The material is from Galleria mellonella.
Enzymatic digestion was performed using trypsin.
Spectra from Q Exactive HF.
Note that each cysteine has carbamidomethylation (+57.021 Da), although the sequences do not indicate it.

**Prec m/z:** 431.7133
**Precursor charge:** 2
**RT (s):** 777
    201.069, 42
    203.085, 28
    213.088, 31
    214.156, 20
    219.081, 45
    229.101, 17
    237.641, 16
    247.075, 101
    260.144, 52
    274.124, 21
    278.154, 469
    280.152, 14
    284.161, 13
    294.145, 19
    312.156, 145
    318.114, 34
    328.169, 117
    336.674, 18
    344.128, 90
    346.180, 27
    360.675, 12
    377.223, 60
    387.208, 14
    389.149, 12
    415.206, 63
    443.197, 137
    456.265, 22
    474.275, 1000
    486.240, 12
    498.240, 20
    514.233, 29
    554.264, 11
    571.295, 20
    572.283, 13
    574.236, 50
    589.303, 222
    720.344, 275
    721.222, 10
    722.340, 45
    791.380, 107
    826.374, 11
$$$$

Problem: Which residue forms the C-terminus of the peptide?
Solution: Lysine, i.e. K.

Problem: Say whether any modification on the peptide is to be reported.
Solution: None to report.

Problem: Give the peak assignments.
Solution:
- y4, 474.275
- y2, 278.154
- y6, 720.344
- y5, 589.303
- internal DPV, 312.156
- internal MDPV, 443.197
- internal PVM, 328.169
- y7, 791.380
- internal MD, 247.075
- internal MDP, 344.128
- y3, 377.223
- y2-H2O, 260.144
- internal MD-CO, 219.081
- internal AMD, 318.114
- internal DP, 213.088
- internal AM, 203.085
- y4-H2O, 456.265
- b3, 274.124
- y5-H2O, 571.295
- y4^2, 237.641
- y6^2, 360.675
- b4, 389.149

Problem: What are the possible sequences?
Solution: AAMDPVMK, probability 99%

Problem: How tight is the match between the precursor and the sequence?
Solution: The theoretical value, m/z 431.7117, yields a relative error of +3.7 ppm.

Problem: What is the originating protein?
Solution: Basic juvenile hormone-suppressible protein 1 (LOC113509921, A0A6J1WF64), residues 194 to 201 (other genes whose proteins hold it: 1).

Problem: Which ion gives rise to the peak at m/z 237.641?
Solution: m/z: 237.641 | Ion: y4^2 | Description: the last 4 residues (PVMK), charge 2+

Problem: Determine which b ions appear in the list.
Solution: b3 and b4.